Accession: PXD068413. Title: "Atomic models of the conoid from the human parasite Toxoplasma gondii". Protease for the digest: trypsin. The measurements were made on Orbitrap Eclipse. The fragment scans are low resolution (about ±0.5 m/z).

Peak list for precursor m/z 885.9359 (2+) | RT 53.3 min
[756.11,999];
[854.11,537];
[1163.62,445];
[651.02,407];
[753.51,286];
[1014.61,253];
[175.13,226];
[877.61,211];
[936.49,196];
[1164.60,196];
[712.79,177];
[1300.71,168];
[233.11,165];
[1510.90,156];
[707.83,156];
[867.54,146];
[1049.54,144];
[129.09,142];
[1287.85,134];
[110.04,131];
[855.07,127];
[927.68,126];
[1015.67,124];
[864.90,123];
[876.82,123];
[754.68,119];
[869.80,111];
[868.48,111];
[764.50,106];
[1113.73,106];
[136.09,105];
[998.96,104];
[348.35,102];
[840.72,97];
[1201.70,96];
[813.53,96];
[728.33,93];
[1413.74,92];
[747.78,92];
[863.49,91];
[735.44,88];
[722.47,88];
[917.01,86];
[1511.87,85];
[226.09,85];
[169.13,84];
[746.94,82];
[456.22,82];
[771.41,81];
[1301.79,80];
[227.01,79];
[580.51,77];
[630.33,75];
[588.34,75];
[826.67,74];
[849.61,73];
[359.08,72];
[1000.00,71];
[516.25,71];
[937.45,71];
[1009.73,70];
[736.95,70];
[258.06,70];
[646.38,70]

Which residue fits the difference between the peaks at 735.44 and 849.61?
The interval measures 114.17 and matches asparagine (N), residue mass 114.04.

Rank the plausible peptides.
M[Oxidation]LPLHNLSNFGGPSDR, 0.99

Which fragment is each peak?
110.04	Imm-H
175.13	y1
233.11	a2
359.08	y3-H2O
456.22	y4-H2O
516.25	y10-H2O++
580.51	a5
588.34	y6
651.02	y12++
722.47	b6
735.44	y7
746.94	y14-H2O++
756.11	y14++
849.61	y8
876.82	precursor-H2O++
936.49	y9
937.45	y9 iso1
1049.54	y10
1163.62	y11
1164.60	y11 iso1
1300.71	y12
1301.79	y12 iso1
1413.74	y13
1510.90	y14
1511.87	y14 iso1

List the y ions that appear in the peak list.
y1, y6, y7, y8, y9, y10, y11, y12, y13 and y14.

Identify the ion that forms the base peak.
m/z 756.11 is identified as y14++, representing the last 14 residues (PLHNLSNFGGPSDR), charge 2+.